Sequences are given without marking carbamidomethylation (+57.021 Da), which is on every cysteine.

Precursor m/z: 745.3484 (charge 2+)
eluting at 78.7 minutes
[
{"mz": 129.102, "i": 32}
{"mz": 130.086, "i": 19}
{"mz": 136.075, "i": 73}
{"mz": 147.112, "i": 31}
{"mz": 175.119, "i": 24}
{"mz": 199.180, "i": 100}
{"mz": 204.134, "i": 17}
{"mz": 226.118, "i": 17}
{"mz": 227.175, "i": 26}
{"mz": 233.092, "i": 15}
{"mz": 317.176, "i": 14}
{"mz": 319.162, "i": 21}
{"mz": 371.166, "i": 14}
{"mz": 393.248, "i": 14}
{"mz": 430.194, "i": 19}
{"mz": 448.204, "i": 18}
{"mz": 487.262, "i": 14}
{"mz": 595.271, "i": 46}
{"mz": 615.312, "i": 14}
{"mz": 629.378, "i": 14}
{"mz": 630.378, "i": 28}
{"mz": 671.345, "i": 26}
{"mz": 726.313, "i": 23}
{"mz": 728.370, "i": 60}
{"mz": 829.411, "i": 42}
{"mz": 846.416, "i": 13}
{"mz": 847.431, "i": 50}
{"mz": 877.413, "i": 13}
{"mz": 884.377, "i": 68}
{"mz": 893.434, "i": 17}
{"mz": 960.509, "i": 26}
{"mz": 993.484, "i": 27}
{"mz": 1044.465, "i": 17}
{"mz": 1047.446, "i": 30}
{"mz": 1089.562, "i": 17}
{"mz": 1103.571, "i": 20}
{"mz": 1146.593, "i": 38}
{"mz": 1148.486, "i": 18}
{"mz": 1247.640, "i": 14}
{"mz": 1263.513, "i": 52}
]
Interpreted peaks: 147.112 y1, 204.134 y2, 319.162 y3, 448.204 y4, 595.271 y5, 726.313 y6, 884.377 y8, 1047.446 y9, 1148.486 y10, 1263.513 y11, 227.175 b2, 129.102 y1-H2O, 130.086 y1-NH3, 430.194 y4-H2O, 877.413 b8-H2O, 199.180 a2, 136.075 Imm-Y
Potential peptides:
1. LIDTYGTMFEDGK (high, 99%)
Mods: none; Molecular formula: C66H100N14O23S; Calculated mass: 1488.6806 Da; Precursor mass error: +1.1 ppm; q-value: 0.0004; Protein match: Cytosol aminopeptidase (g.22067, A0A1B6F8M8); Protein positions: 500-512; Termini: one end was not made by the enzyme; Order not fixed by the main ion series: G6-T7

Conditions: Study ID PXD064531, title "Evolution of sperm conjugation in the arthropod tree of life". Sample details: organism: Cuerna striata; material: spermatostyles (pooled from several males); extract: SDS-PAGE gel slice, in-gel tryptic digest; fraction: gel slice 2. Peptides were generated by digestion with trypsin. Instrument of acquisition: Orbitrap Fusion Lumos.